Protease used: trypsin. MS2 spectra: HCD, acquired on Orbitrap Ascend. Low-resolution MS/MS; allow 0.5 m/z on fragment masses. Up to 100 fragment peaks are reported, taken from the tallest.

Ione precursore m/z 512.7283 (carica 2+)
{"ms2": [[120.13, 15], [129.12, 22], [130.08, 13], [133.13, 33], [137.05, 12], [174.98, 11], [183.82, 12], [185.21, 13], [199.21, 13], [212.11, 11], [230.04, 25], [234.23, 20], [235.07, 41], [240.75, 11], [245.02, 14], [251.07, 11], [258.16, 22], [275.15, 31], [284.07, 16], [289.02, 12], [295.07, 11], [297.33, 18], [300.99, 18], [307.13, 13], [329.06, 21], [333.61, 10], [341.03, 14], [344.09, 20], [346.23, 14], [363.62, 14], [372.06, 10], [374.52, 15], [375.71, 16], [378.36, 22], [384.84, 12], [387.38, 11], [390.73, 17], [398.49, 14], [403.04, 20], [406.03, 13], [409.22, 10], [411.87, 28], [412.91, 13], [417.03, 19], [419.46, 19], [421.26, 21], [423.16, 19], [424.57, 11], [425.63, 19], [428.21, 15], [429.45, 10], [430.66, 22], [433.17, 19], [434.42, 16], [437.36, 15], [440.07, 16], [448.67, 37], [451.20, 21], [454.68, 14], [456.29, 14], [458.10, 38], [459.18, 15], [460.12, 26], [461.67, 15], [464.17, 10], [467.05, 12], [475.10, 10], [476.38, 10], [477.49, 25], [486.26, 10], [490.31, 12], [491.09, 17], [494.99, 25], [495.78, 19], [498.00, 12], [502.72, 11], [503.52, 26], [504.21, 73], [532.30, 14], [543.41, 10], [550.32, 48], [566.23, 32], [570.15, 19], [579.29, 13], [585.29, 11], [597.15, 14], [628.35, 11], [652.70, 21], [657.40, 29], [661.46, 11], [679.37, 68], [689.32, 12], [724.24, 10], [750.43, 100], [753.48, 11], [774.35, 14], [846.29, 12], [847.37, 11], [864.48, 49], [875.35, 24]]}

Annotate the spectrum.
185.21 = y1 | 421.26 = y3 | 550.32 = y4 | 679.37 = y5 | 750.43 = y6 | 864.48 = y7 | 275.15 = b2 | 346.23 = b3 | 258.16 = b2-17 | 329.06 = b3-17 | 724.24 = b6-17 | 133.13 = a1 | 504.21 = precursor-18(2+)

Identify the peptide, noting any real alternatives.
C[+57.0215]NAEEHVR[+10.0083] 0.99

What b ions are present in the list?
b2 and b3.

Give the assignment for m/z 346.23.
The peak at m/z 346.23 is b3: the first 3 residues (CNA), charge 1+.

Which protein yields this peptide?
Lysosome-associated membrane glycoprotein 1 (LAMP1, P11279), residues 338 to 345.